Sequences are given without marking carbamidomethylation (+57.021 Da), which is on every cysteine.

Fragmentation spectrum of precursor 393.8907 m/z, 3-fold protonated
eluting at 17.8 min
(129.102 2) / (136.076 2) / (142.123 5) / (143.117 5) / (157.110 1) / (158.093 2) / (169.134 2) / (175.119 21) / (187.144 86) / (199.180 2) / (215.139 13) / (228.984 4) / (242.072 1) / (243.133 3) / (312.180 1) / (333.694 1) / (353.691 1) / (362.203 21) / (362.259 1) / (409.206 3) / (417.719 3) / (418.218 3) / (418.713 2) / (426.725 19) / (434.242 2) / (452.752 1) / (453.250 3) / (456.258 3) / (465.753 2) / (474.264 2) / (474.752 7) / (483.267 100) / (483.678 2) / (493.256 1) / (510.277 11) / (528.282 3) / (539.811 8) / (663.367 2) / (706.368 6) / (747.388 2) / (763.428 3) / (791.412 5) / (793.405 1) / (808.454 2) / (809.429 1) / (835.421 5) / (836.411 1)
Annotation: 175.119 = y1+; 312.180 = y2+; 510.277 = y4+; 333.694 = y5++; 362.203 = y6++; 426.725 = y7++; 483.267 = y8++; 539.811 = y9++; 215.139 = b2+; 157.110 = y1-H2O+; 158.093 = y1-NH3+; 493.256 = y4-NH3+; 706.368 = y6-NH3+; 353.691 = y6-NH3++; 835.421 = y7-NH3+; 417.719 = y7-H2O++; 474.264 = y8-H2O++; 474.752 = y8-NH3++; 187.144 = a2+; 243.133 = int IE; 456.258 = int IEGR; 418.218 = y7-H2O++ 13C
Match: TIIEGRPTHR
Match confidence: 0.99
Chemical formula: C50H86N18O15; Matched intensity: 85%; Order taken from the database: P7-T8

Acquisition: The sample: organism: Metallosphaera javensis; material: whole cells; treatment: none (host monoculture). Protease: trypsin. The instrument was Orbitrap Exploris 480, and the fragmentation method was HCD.